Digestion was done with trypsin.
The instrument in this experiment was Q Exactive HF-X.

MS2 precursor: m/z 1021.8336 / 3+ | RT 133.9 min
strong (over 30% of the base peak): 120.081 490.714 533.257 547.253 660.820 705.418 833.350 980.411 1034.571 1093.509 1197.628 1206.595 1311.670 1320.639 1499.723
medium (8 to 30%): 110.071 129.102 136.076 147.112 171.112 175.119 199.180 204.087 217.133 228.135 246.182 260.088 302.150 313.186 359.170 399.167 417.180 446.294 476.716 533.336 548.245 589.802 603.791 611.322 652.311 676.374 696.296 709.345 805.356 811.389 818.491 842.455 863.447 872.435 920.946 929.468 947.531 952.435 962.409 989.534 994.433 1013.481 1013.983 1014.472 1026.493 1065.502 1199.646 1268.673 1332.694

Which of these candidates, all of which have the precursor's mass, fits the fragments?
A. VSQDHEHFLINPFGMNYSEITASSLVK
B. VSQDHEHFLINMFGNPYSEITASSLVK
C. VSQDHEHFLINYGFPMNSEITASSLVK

(A)

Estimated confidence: 0.99
Peak identities:
147.112 y1
246.182 y2
446.294 y4
533.336 y5
705.418 y7
818.491 y8
947.531 y9
1034.571 y10
1197.628 y11
1311.670 y12
1499.723 y14
872.435 y16^2+
929.468 y17^2+
696.296 b6
833.350 b7
417.180 b7^2+
980.411 b8
490.714 b8^2+
1093.509 b9
547.253 b9^2+
1206.595 b10
603.791 b10^2+
1320.639 b11
660.820 b11^2+
709.345 b12^2+
811.389 b14^2+
129.102 y1-H2O
920.946 y17-NH3^2+
962.409 b8-H2O
652.311 b11-NH3^2+
805.356 a7
1065.502 a9
228.135 int IN
302.150 int PFG
359.170 int NPF
110.071 Imm-H
120.081 Imm-F
136.076 Imm-Y